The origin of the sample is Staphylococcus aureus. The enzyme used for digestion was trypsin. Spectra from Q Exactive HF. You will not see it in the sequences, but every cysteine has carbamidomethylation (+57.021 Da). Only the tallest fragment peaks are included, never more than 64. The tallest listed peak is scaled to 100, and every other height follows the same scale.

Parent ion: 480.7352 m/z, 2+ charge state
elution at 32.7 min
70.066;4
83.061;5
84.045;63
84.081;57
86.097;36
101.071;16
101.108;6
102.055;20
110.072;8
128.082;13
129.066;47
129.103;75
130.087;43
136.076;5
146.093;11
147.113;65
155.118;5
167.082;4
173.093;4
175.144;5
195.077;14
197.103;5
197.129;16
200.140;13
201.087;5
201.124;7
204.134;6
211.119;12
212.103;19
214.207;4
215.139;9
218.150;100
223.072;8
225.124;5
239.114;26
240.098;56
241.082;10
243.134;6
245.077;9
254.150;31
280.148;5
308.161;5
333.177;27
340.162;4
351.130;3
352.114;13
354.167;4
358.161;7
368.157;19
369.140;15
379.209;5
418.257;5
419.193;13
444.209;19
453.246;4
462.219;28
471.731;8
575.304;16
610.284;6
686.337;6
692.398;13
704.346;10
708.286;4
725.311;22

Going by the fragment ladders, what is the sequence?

Given a precursor m/z of 480.7352 and a charge of 2+, the neutral mass equals 959.456 Da.

We read the y series from the C-terminus, starting from water plus a proton (19.018):
y1 147.113: +128.095 = K
y2 218.150: +71.037 = A
y3 333.177: +115.027 = D
y4 462.219: +129.042 = E
y5 575.304: +113.085 = L/I
y6 704.346: +129.042 = E
Mass difference, last y ion to MH+: 256.12 = possibly Q + Q

Putting the steps together: <gap 256.12>ELEDAK. This is not a full sequence. Any L could be I.

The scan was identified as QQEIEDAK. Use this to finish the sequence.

256.12 Da is QQ, whose residues add up to 256.117.
Calculated mass 959.456 Da; observed 959.456 Da.

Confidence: very high, 99%
Identified fragments: 84.045 imm(E-H2O); 84.081 imm(K-NH3); 86.097 imm(L/I); 101.071 a1; 101.108 imm(K); 102.055 imm(E); 129.103 y1-H2O; 130.087 y1-NH3; 147.113 y1; 200.140 y2-H2O; 201.124 y2-NH3; 215.139 internal EI-CO; 218.150 y2; 225.124 internal EI-H2O; 239.114 b2-H2O; 240.098 b2-NH3; 243.134 internal EI; 245.077 internal ED; 333.177 y3; 358.161 internal IED; 368.157 b3-H2O; 369.140 b3-NH3; 444.209 y4-H2O; 462.219 y4; 471.731 prec-H2O 2+; 575.304 y5; 610.284 b5-H2O; 686.337 y6-H2O; 704.346 y6; 725.311 b6-H2O